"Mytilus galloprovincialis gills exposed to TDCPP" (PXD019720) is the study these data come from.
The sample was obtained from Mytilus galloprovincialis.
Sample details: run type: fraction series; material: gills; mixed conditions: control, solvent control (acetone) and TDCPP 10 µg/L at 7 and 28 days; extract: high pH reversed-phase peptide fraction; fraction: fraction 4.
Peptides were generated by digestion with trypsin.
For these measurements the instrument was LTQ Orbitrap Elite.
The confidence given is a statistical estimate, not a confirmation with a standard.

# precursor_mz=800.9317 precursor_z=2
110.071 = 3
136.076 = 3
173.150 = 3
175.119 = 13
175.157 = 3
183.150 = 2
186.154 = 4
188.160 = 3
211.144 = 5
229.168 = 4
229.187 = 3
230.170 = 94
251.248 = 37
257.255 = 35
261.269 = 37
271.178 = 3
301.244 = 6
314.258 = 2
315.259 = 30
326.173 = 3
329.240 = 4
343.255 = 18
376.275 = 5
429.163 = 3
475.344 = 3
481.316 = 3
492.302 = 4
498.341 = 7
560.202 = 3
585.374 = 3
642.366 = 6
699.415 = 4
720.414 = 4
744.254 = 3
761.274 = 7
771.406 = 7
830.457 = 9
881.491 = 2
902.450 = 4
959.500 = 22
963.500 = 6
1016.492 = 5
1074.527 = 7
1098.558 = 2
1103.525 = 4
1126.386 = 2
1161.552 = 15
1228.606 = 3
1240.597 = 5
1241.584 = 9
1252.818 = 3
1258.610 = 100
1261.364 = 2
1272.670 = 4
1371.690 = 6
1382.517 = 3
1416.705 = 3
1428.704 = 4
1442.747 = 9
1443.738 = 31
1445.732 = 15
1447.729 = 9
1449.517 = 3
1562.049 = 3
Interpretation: [TMT6plex]-IPSDEMNSPIIR
Estimated confidence: 99%
Mods: a TMT 6/10/11-plex tag on the N-terminus; Molecular formula: C66[13C]4H118N17[15N]O22S; Monoisotopic mass: 1599.8493 Da; Error: -0.3 ppm; Matched intensity: 57%
Annotated peaks:
- y1, 175.119
- y4, 498.341
- y5, 585.374
- y6, 699.415
- y7, 830.457
- y8, 959.500
- y9, 1074.527
- y10, 1161.552
- y11, 1258.610
- b1, 343.255
- b4, 642.366
- b5, 771.406
- b6, 902.450
- b7, 1016.492
- b8, 1103.525
- y2-NH3, 271.178
- y4-NH3, 481.316
- y11-H2O, 1240.597
- y11-NH3, 1241.584
- a1, 315.259
- PI-CO internal, 183.150
- PI internal, 211.144
- PSDE internal, 429.163
- PSDEM internal, 560.202
- whole tag, 230.170